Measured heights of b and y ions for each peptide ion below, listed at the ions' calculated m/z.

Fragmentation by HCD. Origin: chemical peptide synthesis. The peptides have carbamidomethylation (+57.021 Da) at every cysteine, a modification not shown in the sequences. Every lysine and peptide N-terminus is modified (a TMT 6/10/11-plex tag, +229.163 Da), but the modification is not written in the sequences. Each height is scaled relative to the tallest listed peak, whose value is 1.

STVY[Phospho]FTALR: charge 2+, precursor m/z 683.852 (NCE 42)
175.12, Intensität 1.00 (y1)
288.20, Intensität 0.18 (y2)
317.20, Intensität 0.24 (b1)
359.24, Intensität 0.16 (y3)
418.25, Intensität 0.27 (b2)
460.29, Intensität 0.08 (y4)
517.32, Intensität 0.47 (b3)
607.36, Intensität 0.06 (y5)
760.35, Intensität 0.22 (b4)
850.39, Intensität 0.04 (y6)
907.42, Intensität 0.09 (b5)
949.45, Intensität 0.04 (y7)
1008.46, Intensität 0.03 (b6)
1050.50, Intensität 0.04 (y8)
1079.50, Intensität 0.02 (b7)

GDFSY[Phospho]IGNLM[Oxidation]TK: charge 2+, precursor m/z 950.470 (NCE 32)
287.19, Intensität 0.13 (b1)
376.28, Intensität 0.56 (y1)
402.22, Intensität 1.00 (b2)
477.32, Intensität 0.35 (y2)
549.29, Intensität 0.22 (b3)
624.36, Intensität 0.12 (y3)
636.32, Intensität 0.18 (b4)
737.44, Intensität 0.06 (y4)
851.49, Intensität 0.02 (y5)
879.35, Intensität 0.18 (b5)
908.51, Intensität 0.17 (y6)
992.43, Intensität 0.19 (b6)
1021.59, Intensität 0.07 (y7)
1049.45, Intensität 0.05 (b7)
1163.50, Intensität 0.13 (b8)
1264.62, Intensität 0.02 (y8)
1276.58, Intensität 0.11 (b9)
1351.65, Intensität 0.04 (y9)
1423.62, Intensität 0.03 (b10)
1498.72, Intensität 0.06 (y10)
1524.66, Intensität 0.01 (b11)

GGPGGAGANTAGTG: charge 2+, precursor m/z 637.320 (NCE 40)
177.09, Intensität 0.14 (y2)
234.11, Intensität 0.04 (y3)
287.19, Intensität 0.08 (b1)
344.21, Intensität 0.17 (b2)
498.29, Intensität 0.19 (b4)
555.31, Intensität 0.60 (b5)
626.35, Intensität 0.52 (b6)
683.37, Intensität 1.00 (b7)
754.40, Intensität 0.65 (b8)
868.45, Intensität 0.37 (b9)
1040.53, Intensität 0.06 (b11)